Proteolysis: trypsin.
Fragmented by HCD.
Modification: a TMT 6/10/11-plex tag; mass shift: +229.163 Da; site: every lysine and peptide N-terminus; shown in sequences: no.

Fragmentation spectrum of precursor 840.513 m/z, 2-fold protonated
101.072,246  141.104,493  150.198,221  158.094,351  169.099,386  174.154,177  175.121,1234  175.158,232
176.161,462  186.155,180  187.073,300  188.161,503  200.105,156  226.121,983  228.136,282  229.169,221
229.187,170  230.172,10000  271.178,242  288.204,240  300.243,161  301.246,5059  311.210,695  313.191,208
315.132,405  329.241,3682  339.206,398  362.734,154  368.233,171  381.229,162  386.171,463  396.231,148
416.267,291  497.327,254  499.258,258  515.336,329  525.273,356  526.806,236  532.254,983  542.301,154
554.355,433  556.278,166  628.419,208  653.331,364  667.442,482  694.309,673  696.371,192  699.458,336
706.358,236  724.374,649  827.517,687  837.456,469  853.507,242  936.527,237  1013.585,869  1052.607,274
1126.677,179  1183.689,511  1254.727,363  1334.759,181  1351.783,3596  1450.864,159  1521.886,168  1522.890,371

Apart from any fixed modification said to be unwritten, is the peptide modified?
Modifications to report: none.

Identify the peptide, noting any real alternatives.
VPAGIGEQAIVQIR
Confidence: almost certain

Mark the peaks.
175.121 y1 +R, 288.204 y2 +I, 416.267 y3 +Q, 515.336 y4 +V, 628.419 y5 +I, 699.458 y6 +A, 827.517 y7 +Q, 1013.585 y9 +GE, 1126.677 y10 +I, 1183.689 y11 +G, 1254.727 y12 +A, 1351.783 y13 +P, 329.241 b1 +V, 554.355 b4 +PAG, 667.442 b5 +I, 853.507 b7 +GE, 1052.607 b9 +QA, 158.094 y1-17, 271.178 y2-17, 497.327 y4-18, 1334.759 y13-17, 301.246 a1, 141.104 int PA-28, 169.099 int PA, 187.073 int GE, 200.105 int QA, 226.121 int PAG, 228.136 int VQ, 313.191 int QAI, 315.132 int GEQ, 339.206 int PAGI, 386.171 int GEQA, 396.231 int PAGIG, 525.273 int PAGIGE, 101.072 immonium Q, 230.172 whole tag

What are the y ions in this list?
y1, y2, y3, y4, y5, y6, y7, y9, y10, y11, y12 and y13.

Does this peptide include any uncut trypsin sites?
No.

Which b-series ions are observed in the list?
b1, b4, b5, b7 and b9.

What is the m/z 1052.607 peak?
For m/z 1052.607, the assignment is b9: the first 9 residues (VPAGIGEQA), charge 1+.